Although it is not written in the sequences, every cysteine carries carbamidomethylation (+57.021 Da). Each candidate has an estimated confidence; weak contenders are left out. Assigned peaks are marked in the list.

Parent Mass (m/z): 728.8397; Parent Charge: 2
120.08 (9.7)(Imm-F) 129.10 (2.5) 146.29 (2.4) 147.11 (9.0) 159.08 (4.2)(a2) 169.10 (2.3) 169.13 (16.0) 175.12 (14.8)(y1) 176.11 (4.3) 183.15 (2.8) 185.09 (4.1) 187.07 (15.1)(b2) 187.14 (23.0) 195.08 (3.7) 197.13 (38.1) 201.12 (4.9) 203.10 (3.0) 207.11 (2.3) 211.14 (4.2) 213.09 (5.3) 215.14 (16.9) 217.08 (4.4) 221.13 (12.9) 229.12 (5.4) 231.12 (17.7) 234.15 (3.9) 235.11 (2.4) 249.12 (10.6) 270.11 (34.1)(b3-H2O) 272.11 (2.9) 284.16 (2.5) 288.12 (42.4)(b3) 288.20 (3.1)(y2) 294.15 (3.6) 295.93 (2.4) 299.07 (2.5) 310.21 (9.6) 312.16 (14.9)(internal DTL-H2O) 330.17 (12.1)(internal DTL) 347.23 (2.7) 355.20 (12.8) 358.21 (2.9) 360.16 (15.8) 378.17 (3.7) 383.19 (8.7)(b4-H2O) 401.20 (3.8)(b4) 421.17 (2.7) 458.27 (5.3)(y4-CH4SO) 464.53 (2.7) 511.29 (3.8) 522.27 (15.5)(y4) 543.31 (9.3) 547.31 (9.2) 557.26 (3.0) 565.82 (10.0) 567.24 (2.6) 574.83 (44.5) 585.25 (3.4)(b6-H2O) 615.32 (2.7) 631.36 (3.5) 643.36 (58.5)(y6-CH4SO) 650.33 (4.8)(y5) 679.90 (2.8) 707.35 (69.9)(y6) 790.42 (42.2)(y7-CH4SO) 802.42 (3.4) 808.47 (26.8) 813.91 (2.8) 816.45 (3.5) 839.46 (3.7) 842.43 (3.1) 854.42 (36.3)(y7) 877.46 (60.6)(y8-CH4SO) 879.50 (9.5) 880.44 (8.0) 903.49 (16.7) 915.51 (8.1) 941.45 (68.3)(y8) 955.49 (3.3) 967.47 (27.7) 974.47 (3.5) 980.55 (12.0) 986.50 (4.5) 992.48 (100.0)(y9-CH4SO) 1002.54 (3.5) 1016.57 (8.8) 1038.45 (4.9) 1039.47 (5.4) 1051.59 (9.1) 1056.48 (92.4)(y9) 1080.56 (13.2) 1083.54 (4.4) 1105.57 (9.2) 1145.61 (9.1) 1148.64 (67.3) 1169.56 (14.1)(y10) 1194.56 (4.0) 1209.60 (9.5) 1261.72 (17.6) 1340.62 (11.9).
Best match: ADTLDSFGQSM(ox)LR
Estimated probability: 99%
Formula: C60H97N17O23S
Intensity explained: 52%
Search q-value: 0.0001
Species: Trichoplusia ni
Neutral mass: 1455.665 Da
Order not fixed by the main ion series: A1-D2, S10-M11

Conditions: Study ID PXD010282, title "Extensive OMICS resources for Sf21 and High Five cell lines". Species listed for the study: Spodoptera frugiperda and Trichoplusia ni. Sample details: strain: High Five; material: cells; extract: tryptic peptides, high pH reversed-phase prefractionated; method: MaxQuant Andromeda peak list, HCD FTMS. Proteins were cut into peptides with trypsin. Peaks come from MaxQuant's processed lists, in which most multiply charged fragments are given as 1+.